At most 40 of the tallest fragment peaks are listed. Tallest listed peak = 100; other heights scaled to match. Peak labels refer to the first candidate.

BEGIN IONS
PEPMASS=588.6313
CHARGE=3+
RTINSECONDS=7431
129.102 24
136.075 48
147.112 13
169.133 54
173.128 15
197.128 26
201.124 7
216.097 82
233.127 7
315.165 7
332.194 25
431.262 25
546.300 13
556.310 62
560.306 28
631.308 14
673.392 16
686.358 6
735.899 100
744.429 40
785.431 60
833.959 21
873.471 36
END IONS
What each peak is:
147.112,y1+
332.194,y3+
431.262,y4+
560.306,y5+
673.392,y6+
744.429,y7+
873.471,y8+
216.097,b2+
315.165,b3+
631.308,b6+
129.102,y1-H2O+
173.128,internal VT-CO
201.124,internal VT
136.075,Y immonium
Putative IDs:
1. SQVTNTPYEALEVGQK (99%)
Elemental formula: C76H122N20O28
Theoretical neutral mass: 1762.8737 Da
Bond coverage: 10 of 15
From protein: MaoC-like domain-containing protein (PP_4552, Q88EB4)
Location: 2-17
Taxon: Pseudomonas putida
Residues whose order the peaks leave open: S1-Q2, T4-T6, P7-Y8, G14-Q15

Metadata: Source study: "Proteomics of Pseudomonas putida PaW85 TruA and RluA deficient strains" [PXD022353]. The sample is from Pseudomonas putida KT2440. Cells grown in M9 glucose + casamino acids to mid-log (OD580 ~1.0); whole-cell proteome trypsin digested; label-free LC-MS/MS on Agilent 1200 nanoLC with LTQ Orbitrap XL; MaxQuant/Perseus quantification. Recorded for this sample: strain: PaW85 (KT2440 isogenic); material: whole cells; genotype: wild type; medium: M9 glucose + casamino acids; time: mid-log phase. The protease here was trypsin. Data were collected on LTQ Orbitrap XL.